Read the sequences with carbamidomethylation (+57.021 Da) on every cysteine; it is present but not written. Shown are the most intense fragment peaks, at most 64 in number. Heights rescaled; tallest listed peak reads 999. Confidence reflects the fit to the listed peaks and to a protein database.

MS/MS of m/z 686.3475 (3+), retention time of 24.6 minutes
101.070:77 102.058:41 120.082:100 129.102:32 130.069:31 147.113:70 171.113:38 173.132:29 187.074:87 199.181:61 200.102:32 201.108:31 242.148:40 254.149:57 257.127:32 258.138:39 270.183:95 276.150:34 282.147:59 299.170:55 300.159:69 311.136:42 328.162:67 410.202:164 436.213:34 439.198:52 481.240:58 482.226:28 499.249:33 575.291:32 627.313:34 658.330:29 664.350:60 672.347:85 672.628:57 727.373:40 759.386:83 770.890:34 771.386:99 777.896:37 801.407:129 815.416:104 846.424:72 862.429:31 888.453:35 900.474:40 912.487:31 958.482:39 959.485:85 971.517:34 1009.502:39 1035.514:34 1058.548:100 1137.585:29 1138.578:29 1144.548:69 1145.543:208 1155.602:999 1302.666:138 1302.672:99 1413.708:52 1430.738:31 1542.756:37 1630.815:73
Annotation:
y(1)	147.113
y(2)	276.150
y(6)	664.350
y(7)	801.407
y(8)	900.474
y(9)	971.517
y(10)	1058.548
y(11)	1155.602
y(12)	1302.666
y(13)	1430.738
y(15)^2	815.416
b(2)	187.074
b(3)	300.159
b(5)	499.249
b(6)	627.313
y(1)-H2O	129.102
y(2)-NH3^2	130.069
y(11)-H2O	1137.585
y(11)-NH3	1138.578
y(13)-NH3	1413.708
y(14)-H2O^2	770.890
y(14)-NH3^2	771.386
b(3)-H2O	282.147
b(4)-H2O	410.202
b(5)-H2O	481.240
b(5)-NH3	482.226
internal GL	171.113
internal QA	200.102
internal LQ	242.148
internal QQ	257.127
internal GLQ	299.170
internal QAQ	328.162
immonium Q	101.070
immonium F	120.082
Best match: EGLQAQQFPSAVHTSTVEK (99%)
Mods: none
Chemical formula: C89H141N25O31
Monoisotopic mass: 2056.0225 Da
Intensity explained: 64%
Taxon: Cucumis melo
Precursor neutral mass: 2056.021 Da

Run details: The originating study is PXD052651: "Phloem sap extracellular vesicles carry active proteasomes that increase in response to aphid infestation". Organism: Cucumis melo var. momordica. Sample conditions: material: phloem sap extracellular vesicles. The protease used was trypsin. MS/MS acquired on TripleTOF 5600.